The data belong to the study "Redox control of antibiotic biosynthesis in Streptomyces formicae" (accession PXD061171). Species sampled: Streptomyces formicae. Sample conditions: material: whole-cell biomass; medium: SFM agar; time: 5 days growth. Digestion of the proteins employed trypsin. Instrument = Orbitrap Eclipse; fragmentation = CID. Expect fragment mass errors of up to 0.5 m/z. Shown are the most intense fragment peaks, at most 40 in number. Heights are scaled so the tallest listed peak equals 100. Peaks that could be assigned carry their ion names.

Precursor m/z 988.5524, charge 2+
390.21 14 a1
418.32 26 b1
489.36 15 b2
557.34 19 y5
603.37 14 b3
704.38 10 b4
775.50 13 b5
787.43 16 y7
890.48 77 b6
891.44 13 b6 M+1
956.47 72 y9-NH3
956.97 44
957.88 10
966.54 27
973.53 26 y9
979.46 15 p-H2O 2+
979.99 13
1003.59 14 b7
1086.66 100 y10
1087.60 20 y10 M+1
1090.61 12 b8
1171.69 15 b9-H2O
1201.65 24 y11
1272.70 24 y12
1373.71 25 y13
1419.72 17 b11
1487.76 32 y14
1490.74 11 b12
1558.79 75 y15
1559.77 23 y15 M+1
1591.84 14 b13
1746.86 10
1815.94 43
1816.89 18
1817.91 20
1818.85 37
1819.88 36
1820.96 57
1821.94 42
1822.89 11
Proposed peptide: [TMTpro]-LANTADLSVTEATPLR
Match confidence: high, 99%
Also possible: none
Formula: C79[13C]7H147N21[15N]2O29; Mass error: -0.4 ppm; Bond coverage: 12 of 15; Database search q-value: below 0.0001; Source protein: Tricorn protease homolog (KY5_2665c, A0A291Q885); Order taken from the database: T10-E11, P14-R16